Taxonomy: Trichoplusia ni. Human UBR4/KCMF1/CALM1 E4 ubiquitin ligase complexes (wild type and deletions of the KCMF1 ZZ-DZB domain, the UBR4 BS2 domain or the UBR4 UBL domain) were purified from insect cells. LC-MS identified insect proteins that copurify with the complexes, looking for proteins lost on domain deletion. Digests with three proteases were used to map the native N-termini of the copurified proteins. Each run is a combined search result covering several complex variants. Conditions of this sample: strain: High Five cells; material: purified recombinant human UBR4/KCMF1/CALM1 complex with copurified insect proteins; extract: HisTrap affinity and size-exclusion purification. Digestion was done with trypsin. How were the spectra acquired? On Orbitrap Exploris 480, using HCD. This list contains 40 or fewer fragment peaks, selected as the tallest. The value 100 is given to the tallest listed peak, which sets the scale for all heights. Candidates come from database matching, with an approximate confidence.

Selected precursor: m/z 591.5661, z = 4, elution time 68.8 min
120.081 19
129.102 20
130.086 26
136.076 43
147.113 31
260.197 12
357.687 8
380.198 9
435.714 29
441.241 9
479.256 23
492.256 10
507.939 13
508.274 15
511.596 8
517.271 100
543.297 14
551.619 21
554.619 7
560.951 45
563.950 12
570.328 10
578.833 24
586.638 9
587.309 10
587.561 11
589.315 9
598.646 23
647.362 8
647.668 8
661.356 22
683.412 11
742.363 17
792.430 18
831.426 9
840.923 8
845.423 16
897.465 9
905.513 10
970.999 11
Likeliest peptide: LQRERPAYAVHNNMLFYIK
Confidence in the match: very strong
Other contenders: none found
Modified residues: none
Molecular formula: C108H167N31O27S
Calculated mass: 2362.2368 Da
Precursor mass error: -0.7 ppm
Matched intensity: 66%
Bond coverage: 10 of 18
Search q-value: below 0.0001
Protein match: Coatomer subunit alpha (LOC113495443, A0A7E5VNQ1)
Residues: 326-344
Taxon: Trichoplusia ni
Measured neutral mass: 2362.235 Da
Order not fixed by the main ion series: L1-R3, E4-A9, V10-H11
Fragment ions: immonium F (120.081); y1-H2O (129.102); y1-NH3 (130.086); immonium Y (136.076); y1 (147.113); y2 (260.197); b11^3 (441.241); b12^3 (479.256); y16^4 (492.256); b13^3 (517.271); b9^2 (543.297); b14^3 (560.951); y4 (570.328); prec-NH3^4 (587.309); prec-NH3^4+i (587.561); b15^3 (598.646); b16^3 (647.668); b11^2 (661.356); y5 (683.412); b14^2 (840.923); b15^2 (897.465); b16^2 (970.999)